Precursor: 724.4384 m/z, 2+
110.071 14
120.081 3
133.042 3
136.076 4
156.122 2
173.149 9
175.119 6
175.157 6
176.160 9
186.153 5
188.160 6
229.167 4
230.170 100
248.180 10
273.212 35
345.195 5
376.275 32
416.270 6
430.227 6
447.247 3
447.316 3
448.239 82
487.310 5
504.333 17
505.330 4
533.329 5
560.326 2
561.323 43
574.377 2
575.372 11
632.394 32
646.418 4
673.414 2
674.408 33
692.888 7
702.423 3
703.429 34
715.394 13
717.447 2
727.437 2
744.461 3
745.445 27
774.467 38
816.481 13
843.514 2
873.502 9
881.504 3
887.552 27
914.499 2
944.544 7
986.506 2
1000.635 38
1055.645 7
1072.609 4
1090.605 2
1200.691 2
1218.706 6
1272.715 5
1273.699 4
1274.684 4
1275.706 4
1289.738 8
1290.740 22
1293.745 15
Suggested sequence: [+229.1629]-W[+31.9898]LLAAGAQK[+229.1629] (prob. 0.90)
PTMs: a TMT 6/10/11-plex tag on the N-terminus, dioxidation on W1 and a TMT 6/10/11-plex tag on K9
Explained intensity: 68%
Protein match: Tripeptidyl-peptidase 1 (TPP1, O14773)
Precursor neutral mass: 1446.862 Da
Fragment annotation: 376.28 -> y1 | 504.33 -> y2 | 575.37 -> y3 | 632.39 -> y4 | 703.43 -> y5 | 774.47 -> y6 | 887.55 -> y7 | 1000.64 -> y8 | 448.24 -> b1 | 561.32 -> b2 | 674.41 -> b3 | 745.45 -> b4 | 816.48 -> b5 | 873.50 -> b6 | 944.54 -> b7 | 487.31 -> y2-NH3 | 727.44 -> b4-H2O | 533.33 -> a2 | 646.42 -> a3 | 717.45 -> a4 | 230.17 -> whole tag

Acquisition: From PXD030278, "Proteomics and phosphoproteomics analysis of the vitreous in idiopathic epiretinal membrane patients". The specimen is from Homo sapiens. The sample: material: vitreous humor. Protein digestion was performed with trypsin. Instrument used: Orbitrap Exploris 480. Fragmentation used: HCD.